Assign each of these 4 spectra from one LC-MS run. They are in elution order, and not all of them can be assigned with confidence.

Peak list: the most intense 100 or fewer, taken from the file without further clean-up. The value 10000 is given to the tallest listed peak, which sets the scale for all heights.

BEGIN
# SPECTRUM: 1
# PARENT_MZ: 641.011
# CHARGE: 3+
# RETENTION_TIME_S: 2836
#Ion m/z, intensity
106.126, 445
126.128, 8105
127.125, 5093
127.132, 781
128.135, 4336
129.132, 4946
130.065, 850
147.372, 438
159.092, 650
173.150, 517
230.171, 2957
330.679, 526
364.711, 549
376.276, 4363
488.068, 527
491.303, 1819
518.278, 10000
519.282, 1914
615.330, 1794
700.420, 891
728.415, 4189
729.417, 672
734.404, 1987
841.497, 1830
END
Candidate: (tmt)-SSNPIIVSC(cam)GWDK(tmt) (confidence 99%)
Mods: a TMT 6/10/11-plex tag on the N-terminus, carbamidomethylation on C9 and a TMT 6/10/11-plex tag on K13 | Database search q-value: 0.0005 | Order taken from the database: S1-N3, V7-C9, G10-W11
Annotation: {"376.276": "y1", "491.303": "y2", "734.404": "y4", "518.278": "b3", "615.330": "b4", "728.415": "b5", "841.497": "b6", "330.679": "y3-17(2+)", "700.420": "a5", "159.092": "Imm-W", "230.171": "cleaved tag", "126.128": "reporter ion", "127.125": "reporter ion", "127.132": "reporter ion", "128.135": "reporter ion", "129.132": "reporter ion", "519.282": "b3 isotope", "729.417": "b5 isotope"}

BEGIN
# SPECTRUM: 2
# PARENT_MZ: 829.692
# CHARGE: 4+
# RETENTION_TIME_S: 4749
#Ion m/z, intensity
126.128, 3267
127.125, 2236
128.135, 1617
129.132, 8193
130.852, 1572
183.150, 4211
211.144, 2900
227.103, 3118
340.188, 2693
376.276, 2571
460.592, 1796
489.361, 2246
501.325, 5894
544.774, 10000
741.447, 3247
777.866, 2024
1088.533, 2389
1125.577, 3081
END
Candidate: (tmt)-ASIC(cam)QQNGLVPIVEPEILPDGDHDLK(tmt) (confidence 60%)
Annotation: {"376.276": "y1", "489.361": "y2", "741.447": "y4", "1125.577": "y8", "501.325": "b3", "1088.533": "b8", "183.150": "int(PI-28)", "211.144": "int(PI)", "227.103": "int(EP)", "340.188": "int(PEI)", "126.128": "reporter ion", "127.125": "reporter ion", "128.135": "reporter ion", "129.132": "reporter ion"}

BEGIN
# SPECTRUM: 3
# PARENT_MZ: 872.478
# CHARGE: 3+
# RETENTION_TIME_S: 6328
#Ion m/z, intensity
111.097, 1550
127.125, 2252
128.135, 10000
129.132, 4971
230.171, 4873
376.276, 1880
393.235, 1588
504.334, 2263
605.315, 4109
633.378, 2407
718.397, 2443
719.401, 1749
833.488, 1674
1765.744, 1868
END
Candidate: (tmt)-YPDLPGLEDLGITPASIEQK(tmt) isolated at M+1 (confidence 90%)
Mods: a TMT 6/10/11-plex tag on the N-terminus and a TMT 6/10/11-plex tag on K20 | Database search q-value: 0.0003 | Order taken from the database: P2-D3, P5-A15, S16-I17
Annotation: {"376.276": "y1", "504.334": "y2", "633.378": "y3", "833.488": "y5", "393.235": "b1", "605.315": "b3", "718.397": "b4", "230.171": "cleaved tag", "127.125": "reporter ion", "128.135": "reporter ion", "129.132": "reporter ion", "719.401": "b4 isotope"}

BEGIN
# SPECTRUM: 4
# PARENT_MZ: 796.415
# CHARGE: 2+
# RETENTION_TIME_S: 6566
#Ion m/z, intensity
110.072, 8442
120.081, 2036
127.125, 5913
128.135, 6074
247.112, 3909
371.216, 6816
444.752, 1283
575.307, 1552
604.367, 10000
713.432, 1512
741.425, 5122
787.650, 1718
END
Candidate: (tmt)-FGGLHFFNPVPM (confidence 90%)
Mods: a TMT 6/10/11-plex tag on the N-terminus | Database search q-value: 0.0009 | Order taken from the database: F1-L4, F7-N8, P9-V10, P11-M12
Annotation: {"247.112": "y2", "604.367": "b4", "741.425": "b5", "444.752": "b6(2+)", "575.307": "b8(2+)", "713.432": "a5", "110.072": "Imm-H", "120.081": "Imm-F", "127.125": "reporter ion", "128.135": "reporter ion"}

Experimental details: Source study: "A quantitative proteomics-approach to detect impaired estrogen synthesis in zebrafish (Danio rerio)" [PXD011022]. Organism(s): Danio rerio. enzyme=trypsin. The measurements were made on Q Exactive.